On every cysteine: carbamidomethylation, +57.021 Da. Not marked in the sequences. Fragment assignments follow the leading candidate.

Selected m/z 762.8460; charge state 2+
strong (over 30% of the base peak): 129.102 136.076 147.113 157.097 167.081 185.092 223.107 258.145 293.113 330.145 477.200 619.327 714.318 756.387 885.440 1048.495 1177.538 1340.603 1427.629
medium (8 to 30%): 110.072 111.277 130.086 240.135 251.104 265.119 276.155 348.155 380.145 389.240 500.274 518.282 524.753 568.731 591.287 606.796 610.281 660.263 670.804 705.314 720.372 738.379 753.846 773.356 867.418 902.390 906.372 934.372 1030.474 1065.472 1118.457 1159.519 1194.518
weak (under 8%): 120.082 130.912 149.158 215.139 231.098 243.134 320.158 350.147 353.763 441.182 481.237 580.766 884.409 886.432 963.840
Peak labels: y1 +K at 147.11, y2 +Q[+0.9840] at 276.16, y3 +L at 389.24, y4 +E at 518.28, y5 +T at 619.33, y6 +H at 756.39, y7 +E at 885.44, y8 +Y at 1048.50, y8++ at 524.75, y9 +E at 1177.54, y10 +Y at 1340.60, y10++ at 670.80, y11 +S at 1427.63, y11++ at 714.32, b2 +PS at 185.09, b3 +Y at 348.16, b4 +E at 477.20, b7 +YEH at 906.37, b9++ +TE at 568.73, y1-H2O at 129.10, y1-NH3 at 130.09, y2-H2O at 258.15, y4-H2O at 500.27, y6-H2O at 738.38, y7-H2O at 867.42, y8-H2O at 1030.47, y9-H2O at 1159.52, y9-NH3++ at 580.77, y11-H2O++ at 705.31, b2-H2O at 167.08, b3-H2O at 330.15, a2 at 157.10, a3 at 320.16, parent-H2O++ at 753.85, internal EL-CO at 215.14, internal SY-CO at 223.11, internal TE at 231.10, internal EL at 243.13, internal SY at 251.10, internal YE-CO at 265.12, internal YE at 293.11, internal SYE at 380.15, immonium H at 110.07, immonium Y at 136.08
Best hit: PSYEYEHTELQ[+0.9840]K
Est. probability: 99%
Other candidates: -
Modifications: deamidation on Q11
Molecular formula: C68H97N15O25
Monoisotopic mass: 1523.6780 Da
Error: -0.4 ppm
Bond coverage: 11 of 11
Neutral mass: 1523.677 Da
Order not shown by the fragments: none

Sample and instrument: The sample is from Homo sapiens. Fragmentation was carried out by HCD.